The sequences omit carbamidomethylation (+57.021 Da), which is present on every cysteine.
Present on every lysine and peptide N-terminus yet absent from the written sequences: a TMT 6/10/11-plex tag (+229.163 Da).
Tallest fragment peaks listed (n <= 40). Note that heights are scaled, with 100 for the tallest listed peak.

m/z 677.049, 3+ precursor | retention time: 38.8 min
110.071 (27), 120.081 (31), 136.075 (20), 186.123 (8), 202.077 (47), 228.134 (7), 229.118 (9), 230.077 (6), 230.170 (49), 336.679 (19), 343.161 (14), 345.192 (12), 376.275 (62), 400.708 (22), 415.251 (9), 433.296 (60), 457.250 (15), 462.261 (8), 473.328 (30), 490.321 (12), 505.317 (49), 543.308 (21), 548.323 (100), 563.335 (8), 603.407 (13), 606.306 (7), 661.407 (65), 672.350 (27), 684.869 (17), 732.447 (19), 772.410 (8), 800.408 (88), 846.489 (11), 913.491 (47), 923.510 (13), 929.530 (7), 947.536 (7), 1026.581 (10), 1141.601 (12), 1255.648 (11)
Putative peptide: GQQEQIIDNLLN[Deamidated]GK
Confidence: very high
Calculated mass: 2028.1257 Da | Cleavages seen: 12 of 13 | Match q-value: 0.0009 | Observed mass: 2028.125 Da
Ions assigned: y(1) 376.275; y(2) 433.296; y(3) 548.323; y(4) 661.407; b(2) 415.251; b(3) 543.308; b(4) 672.350; b(5) 800.408; b(6) 913.491; b(7) 1026.581; b(8) 1141.601; b(9) 1255.648; a(5) 772.410; internal-NL 228.134; internal-ID 229.118; internal-DN 230.077; internal-IDN 343.161; whole tag 230.170

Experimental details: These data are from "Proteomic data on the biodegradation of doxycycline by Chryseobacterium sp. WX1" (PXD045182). This sample is of Chryseobacterium sp. P567 origin. Experimental condition: strain: WX1; material: cells; time: 24 h; medium: doxycycline degradation medium. Digestion was done with trypsin. Instrument used: Orbitrap Exploris 480. Fragmentation used: HCD.